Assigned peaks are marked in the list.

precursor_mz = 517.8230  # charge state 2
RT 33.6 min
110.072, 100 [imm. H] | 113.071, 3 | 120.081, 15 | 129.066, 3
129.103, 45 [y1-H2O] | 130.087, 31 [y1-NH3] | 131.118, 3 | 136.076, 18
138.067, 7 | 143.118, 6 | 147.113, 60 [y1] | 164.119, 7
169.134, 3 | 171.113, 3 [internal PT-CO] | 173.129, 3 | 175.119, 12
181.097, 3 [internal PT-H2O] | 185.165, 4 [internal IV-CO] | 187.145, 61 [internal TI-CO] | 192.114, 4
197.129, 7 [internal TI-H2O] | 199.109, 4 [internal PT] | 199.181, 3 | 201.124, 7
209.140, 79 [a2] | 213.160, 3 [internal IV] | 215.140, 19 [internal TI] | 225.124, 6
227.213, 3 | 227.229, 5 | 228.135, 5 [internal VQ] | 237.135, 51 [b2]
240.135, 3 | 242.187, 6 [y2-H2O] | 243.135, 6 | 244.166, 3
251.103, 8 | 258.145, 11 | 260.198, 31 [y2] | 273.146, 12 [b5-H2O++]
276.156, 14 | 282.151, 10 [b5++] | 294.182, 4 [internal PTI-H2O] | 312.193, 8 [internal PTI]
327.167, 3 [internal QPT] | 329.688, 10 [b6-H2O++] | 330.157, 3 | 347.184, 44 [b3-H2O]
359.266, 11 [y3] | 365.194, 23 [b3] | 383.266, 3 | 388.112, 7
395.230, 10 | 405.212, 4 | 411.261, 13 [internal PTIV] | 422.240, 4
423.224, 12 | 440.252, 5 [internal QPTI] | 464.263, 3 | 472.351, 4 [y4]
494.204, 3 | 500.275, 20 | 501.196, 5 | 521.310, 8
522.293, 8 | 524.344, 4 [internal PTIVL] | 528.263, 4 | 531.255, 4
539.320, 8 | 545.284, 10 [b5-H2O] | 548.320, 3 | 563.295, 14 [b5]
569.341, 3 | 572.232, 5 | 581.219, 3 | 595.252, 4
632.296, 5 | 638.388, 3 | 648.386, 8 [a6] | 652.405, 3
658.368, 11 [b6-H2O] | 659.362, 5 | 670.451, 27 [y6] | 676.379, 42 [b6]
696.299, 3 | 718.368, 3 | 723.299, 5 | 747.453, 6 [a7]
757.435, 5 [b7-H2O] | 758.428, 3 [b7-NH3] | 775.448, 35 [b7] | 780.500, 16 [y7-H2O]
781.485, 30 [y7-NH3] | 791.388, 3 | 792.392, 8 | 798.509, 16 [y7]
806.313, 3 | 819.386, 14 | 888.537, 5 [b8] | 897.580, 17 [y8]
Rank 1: HVQPTIVLK
Estimated probability: 0.99
Competing matches: none
Theoretical neutral mass: 1033.6284 Da; Error: +2.9 ppm; Matched intensity: 73%; Source protein: Uncharacterized protein pbxip1a isoform X1 (pbxip1a, A0A8M2B630); Taxon: Danio rerio; Order not fixed by the main ion series: P4-T5

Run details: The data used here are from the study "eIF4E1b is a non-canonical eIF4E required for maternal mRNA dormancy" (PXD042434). This one is from Danio rerio. Peptides were generated by digestion with trypsin. Ion dissociation was performed by HCD.